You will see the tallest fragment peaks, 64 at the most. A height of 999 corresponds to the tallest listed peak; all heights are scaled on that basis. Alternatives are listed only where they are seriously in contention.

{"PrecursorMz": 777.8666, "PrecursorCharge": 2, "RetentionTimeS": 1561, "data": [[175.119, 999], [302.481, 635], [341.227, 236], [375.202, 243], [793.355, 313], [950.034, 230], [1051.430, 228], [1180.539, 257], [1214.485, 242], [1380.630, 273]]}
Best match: LARYEEMASEAER (likely, 80%); alternatively LARYEEM(ox)AAEAER (long shot, 5%)
The evidence is split between these peptides.
Labelled peaks under the best match: 175.119: y1, 375.202: y3, 793.355: y7, 1051.430: y9, 1214.485: y10, 341.227: b3, 1180.539: b10, 1380.630: b12

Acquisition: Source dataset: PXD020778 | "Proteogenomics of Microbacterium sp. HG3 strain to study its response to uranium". The biological material was derived from Microbacterium sp. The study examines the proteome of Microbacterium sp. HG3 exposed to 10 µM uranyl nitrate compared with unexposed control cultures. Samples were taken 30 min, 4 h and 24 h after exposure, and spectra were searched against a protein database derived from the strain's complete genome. The proteins were cleaved with trypsin. Instrument = Q Exactive HF.